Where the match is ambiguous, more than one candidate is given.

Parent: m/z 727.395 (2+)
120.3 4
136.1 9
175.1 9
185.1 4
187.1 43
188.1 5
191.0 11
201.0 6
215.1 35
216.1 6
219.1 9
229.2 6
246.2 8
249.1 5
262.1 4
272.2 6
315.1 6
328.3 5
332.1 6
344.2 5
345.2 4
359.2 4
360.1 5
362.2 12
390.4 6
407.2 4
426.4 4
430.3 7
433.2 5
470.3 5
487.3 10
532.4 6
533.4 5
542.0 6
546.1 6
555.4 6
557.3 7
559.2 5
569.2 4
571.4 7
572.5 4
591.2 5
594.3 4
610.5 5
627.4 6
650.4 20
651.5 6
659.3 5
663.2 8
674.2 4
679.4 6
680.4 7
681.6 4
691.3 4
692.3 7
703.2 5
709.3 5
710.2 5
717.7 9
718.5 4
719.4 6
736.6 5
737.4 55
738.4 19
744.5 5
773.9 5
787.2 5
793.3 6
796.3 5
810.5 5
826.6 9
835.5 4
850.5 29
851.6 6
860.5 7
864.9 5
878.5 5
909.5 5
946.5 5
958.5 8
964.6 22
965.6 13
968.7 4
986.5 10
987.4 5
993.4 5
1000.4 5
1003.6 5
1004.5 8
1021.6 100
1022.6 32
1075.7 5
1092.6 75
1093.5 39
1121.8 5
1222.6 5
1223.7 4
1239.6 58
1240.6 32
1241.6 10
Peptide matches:
#1 TLFAGNLSYQIAR - 0.99
Molecular formula: C66H104N18O19
Calculated mass: 1452.7725 Da
Explained intensity: 64%
Bonds covered: 11 of 12
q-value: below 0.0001
Measured neutral mass: 1452.775 Da
Order taken from the database: T1-L2
Assigned peaks:
175.1: y_1
246.2: y_2
359.2: y_3
487.3: y_4
650.4: y_5
737.4: y_6
850.5: y_7
964.6: y_8
1021.6: y_9
1092.6: y_10
1239.6: y_11
215.1: b_2
362.2: b_3
433.2: b_4
229.2: y_2-17
470.3: y_4-17
719.4: y_6-18
946.5: y_8-18
1003.6: y_9-18
1004.5: y_9-17
1222.6: y_11-17
344.2: b_3-18
187.1: a_2
136.1: imm. Y
651.5: y_5 M+1
738.4: y_6 M+1
851.6: y_7 M+1
965.6: y_8 M+1
1022.6: y_9 M+1
1093.5: y_10 M+1
1223.7: y_11-17 M+1
1240.6: y_11 M+1

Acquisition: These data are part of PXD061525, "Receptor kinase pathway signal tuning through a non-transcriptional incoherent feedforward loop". Source species: Arabidopsis thaliana. Proteins were subjected to digestion with trypsin. Instrument used: Orbitrap Fusion. Fragment masses are of low resolution, good to about 0.5 m/z.